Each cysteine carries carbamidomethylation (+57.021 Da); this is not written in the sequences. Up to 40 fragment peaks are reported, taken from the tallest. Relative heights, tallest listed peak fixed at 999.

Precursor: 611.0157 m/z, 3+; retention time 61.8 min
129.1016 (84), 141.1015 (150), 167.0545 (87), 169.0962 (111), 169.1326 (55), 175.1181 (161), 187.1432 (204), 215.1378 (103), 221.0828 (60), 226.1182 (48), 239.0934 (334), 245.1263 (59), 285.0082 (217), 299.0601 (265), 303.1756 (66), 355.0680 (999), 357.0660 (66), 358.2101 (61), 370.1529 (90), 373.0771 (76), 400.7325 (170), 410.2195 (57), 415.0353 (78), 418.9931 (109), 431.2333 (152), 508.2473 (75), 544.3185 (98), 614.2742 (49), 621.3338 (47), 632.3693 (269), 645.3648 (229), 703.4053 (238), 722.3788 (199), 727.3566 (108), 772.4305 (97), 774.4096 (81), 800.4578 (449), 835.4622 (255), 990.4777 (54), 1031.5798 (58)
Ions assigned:
* 175.1181 = y1 +R
* 632.3693 = y6
* 703.4053 = y7 +A
* 800.4578 = y8 +P
* 400.7325 = y8++
* 215.1378 = b2 +TL
* 722.3788 = b7
* 835.4622 = b8 +I
* 1031.5798 = b10 +PV
* 358.2101 = y3-NH3
* 187.1432 = a2
* 226.1182 = internal PAG
Plausible peptides:
1. TLLAAHDIPVPAGTVVTR (prob. 0.90)
Modifications: none
Chemical formula: C82H139N23O24
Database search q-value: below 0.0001
Neutral mass: 1830.025 Da
Order taken from the database: T1-L2, L3-D7, P9-V10, G13-T17
Probably mixed in: MTHPFLIDTETLQQR, charge 3, m/z 610.64; its peaks: y2 303.1756, b3 370.1529, y3 431.2333, y4 544.3185, b5 614.2742, y5 645.3648, b6 727.3566, y6 774.4096, y8 990.4777

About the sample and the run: Origin (species): Nitrospira moscoviensis. Sample conditions: run type: fraction series; strain: M-1; genome: NZ_CP011801.1; material: cells; medium: NOB mineral salts medium with nitrite; setting: membrane bioreactor, steady state; extract: soluble protein fraction, high pH reversed-phase fractionated; fraction: high pH fraction 6. Digest: trypsin. Source instrument: Q Exactive.